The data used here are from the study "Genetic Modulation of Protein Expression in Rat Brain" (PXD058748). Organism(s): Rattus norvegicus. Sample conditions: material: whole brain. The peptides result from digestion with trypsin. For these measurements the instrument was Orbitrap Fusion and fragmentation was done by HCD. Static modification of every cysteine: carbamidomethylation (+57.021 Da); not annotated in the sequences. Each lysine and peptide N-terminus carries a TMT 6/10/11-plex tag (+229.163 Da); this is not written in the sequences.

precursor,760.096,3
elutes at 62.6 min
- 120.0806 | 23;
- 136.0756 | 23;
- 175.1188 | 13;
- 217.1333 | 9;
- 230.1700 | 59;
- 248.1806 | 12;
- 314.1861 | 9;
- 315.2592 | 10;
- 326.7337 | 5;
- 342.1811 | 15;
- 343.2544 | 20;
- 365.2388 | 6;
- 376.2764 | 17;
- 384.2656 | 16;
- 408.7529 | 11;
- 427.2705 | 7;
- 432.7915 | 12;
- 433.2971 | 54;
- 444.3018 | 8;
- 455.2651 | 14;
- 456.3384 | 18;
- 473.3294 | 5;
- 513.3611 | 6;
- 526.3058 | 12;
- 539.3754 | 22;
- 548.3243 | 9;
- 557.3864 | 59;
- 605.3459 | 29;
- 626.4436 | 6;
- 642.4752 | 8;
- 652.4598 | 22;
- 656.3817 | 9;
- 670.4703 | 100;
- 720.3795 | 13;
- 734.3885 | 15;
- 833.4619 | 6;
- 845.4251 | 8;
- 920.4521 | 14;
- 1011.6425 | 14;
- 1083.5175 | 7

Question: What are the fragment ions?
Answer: 376.2764 = y1, 433.2971 = y2, 548.3243 = y3, 605.3459 = y4, 734.3885 = y5, 920.4521 = y7, 1083.5175 = y8, 343.2544 = b1, 456.3384 = b2, 557.3864 = b3, 670.4703 = b4, 1011.6425 = b7, 845.4251 = y6-H2O, 539.3754 = b3-H2O, 652.4598 = b4-H2O, 315.2592 = a1, 642.4752 = a4, 342.1811 = int PPF, 455.2651 = int IPPF, 526.3058 = int PPFLA, 120.0806 = imm. F, 136.0756 = imm. Y, 230.1700 = intact tag

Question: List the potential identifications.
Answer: IITIPPFLAYGEEGDGK [confident]